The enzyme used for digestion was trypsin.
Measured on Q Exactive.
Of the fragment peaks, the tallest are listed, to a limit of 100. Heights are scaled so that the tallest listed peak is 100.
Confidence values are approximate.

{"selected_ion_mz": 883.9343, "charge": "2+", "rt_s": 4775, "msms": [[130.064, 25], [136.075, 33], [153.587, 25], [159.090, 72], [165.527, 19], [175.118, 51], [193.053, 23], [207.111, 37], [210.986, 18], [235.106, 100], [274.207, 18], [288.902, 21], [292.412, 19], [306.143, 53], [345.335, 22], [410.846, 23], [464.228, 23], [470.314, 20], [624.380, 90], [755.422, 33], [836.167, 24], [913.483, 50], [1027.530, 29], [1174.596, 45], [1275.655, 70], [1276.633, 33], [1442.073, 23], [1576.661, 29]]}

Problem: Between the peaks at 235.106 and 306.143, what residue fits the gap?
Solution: A difference of 71.037 is observed; it matches alanine (A), residue mass 71.037.

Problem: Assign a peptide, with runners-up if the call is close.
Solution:
1) YAAWTFNGTMPGPVVR (secure, 99%)

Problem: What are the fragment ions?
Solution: 175.118 -> y1, 624.380 -> y6, 755.422 -> y7, 913.483 -> y9, 1027.530 -> y10, 1174.596 -> y11, 1275.655 -> y12, 235.106 -> b2, 306.143 -> b3, 207.111 -> a2, 136.075 -> immonium Y, 159.090 -> immonium W

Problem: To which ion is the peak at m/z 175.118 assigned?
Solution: The peak at m/z 175.118 is y1: the last residue (R), charge 1+.